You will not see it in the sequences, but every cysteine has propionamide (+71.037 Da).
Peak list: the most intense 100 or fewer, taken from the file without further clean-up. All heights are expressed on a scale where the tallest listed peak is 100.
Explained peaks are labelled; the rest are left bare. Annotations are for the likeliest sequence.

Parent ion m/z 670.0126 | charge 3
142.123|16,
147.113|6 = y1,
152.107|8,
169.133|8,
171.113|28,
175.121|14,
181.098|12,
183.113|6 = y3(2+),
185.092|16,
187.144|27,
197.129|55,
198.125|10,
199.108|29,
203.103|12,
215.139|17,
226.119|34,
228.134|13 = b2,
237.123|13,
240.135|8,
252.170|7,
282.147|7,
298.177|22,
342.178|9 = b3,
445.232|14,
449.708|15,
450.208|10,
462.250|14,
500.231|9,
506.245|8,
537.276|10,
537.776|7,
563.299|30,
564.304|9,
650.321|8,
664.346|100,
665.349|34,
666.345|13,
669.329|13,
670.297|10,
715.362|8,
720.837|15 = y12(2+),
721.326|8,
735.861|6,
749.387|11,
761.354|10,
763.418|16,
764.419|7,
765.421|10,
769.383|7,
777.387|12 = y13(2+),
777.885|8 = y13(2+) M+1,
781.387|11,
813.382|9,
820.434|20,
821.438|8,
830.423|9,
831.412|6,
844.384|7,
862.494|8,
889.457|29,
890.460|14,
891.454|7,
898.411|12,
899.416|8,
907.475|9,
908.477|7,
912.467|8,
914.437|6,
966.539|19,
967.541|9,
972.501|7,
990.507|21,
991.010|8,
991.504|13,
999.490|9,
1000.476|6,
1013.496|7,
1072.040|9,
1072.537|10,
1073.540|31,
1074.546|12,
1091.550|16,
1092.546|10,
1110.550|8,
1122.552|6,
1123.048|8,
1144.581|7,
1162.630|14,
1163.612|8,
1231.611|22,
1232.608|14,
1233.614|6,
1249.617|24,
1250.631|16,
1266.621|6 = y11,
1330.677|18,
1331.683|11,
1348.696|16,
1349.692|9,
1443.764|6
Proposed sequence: LNNLICDESDVKDLAFK
Estimated confidence: high, 90%
Modified residues: only the fixed ones
Monoisotopic mass: 2006.9983 Da
Mass error: +8.8 ppm
Intensity explained: 6%
Backbone bonds with an ion: 7 of 16
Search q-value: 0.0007
Source protein: Elongator complex protein 4 (ELP4, Q96EB1)
Taxon: Homo sapiens
Residues whose order the peaks leave open: L1-N2, D7-L14, A15-F16

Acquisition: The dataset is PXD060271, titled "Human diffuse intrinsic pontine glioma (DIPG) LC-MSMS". The material is from Homo sapiens. Enzyme: trypsin. The instrument was Q Exactive HF, and the fragmentation method was HCD.